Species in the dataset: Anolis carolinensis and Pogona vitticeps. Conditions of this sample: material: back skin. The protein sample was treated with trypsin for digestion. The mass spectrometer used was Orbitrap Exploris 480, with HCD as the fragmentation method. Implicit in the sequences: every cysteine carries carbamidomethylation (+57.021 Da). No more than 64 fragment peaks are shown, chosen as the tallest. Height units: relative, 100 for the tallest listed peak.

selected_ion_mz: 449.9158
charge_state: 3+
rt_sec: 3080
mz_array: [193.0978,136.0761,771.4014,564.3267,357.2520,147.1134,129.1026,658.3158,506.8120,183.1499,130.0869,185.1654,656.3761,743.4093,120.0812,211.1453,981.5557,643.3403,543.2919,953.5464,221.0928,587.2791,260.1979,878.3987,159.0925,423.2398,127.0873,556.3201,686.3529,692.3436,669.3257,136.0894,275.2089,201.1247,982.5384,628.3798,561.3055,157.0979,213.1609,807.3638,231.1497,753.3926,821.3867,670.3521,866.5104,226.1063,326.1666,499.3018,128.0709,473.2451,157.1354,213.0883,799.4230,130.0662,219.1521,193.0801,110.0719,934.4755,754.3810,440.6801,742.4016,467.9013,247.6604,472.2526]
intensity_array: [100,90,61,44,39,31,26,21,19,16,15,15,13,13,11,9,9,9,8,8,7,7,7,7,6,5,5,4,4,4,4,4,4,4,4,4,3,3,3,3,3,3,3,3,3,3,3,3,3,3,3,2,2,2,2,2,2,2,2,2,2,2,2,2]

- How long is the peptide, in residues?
  It contains 12 residues.

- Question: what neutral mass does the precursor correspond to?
  A neutral mass of 1346.726 Da follows from (m/z − 1.00728) × 3.

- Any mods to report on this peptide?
  No modification to report.

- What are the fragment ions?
  147.11 y1
260.20 y2
357.25 y3
506.81 y9^2+
564.33 y10^2+
221.09 b2
692.34 b6
807.36 b7
878.40 b8
129.10 y1-18
130.09 y1-17
193.10 a2
183.15 IP-28 internal
211.15 IP internal
472.25 DLRS internal
136.08 imm. Y

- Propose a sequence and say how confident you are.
  GYDLRSDAIPIK (confident, 99%)

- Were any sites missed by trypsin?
  Number missed: 1, directly after R5.

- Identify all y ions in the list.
  y1, y2, y3, y9 and y10.

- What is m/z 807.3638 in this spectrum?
  Identity of m/z 807.3638: b7 - the first 7 residues (GYDLRSD), charge 1+.

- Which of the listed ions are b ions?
  b2, b6, b7 and b8.